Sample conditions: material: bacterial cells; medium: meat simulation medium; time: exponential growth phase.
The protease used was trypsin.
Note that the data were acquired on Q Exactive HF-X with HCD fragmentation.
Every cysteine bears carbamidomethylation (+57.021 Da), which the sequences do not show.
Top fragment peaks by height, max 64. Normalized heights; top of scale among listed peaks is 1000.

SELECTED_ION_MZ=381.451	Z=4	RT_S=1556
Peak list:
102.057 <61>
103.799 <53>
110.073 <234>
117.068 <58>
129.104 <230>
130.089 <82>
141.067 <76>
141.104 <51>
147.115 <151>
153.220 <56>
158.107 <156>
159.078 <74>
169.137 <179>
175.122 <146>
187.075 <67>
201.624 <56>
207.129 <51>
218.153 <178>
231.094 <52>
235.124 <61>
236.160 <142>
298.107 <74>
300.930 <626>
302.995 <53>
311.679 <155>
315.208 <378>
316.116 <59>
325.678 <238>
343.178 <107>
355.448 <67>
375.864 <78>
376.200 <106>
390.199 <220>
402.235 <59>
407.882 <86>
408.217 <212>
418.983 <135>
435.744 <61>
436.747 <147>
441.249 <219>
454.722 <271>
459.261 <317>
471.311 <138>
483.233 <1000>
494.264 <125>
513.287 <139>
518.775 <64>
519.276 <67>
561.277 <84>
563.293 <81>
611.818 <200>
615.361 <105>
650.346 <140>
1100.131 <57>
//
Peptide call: RADLGHEEGVGSPAK
Confidence: very strong
Modified residues: none; Molecular formula: C63H103N21O23; Monoisotopic mass: 1521.7536 Da; Bonds covered: 11 of 14; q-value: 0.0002; Protein: DNA-binding response regulator (CKN69_01400, A0A2R7ZYJ2); Residues: 120-134; Order not fixed by the main ion series: R1-D3, L4-G5
Interpreted peaks: 102.057 [imm(E)], 110.073 [imm(H)], 129.104 [y1-H2O], 130.089 [y1-NH3], 147.115 [y1], 158.107 [y3++], 159.078 [internal AD-CO], 187.075 [internal AD], 201.624 [y4++], 218.153 [y2], 298.107 [internal EEG-H2O], 315.208 [y3], 316.116 [internal EEG], 325.678 [b6++], 343.178 [b3], 390.199 [b7++], 441.249 [y5-H2O], 454.722 [b8++], 459.261 [y5], 483.233 [b9++], 513.287 [b5], 561.277 [b11++], 615.361 [y7], 650.346 [b6]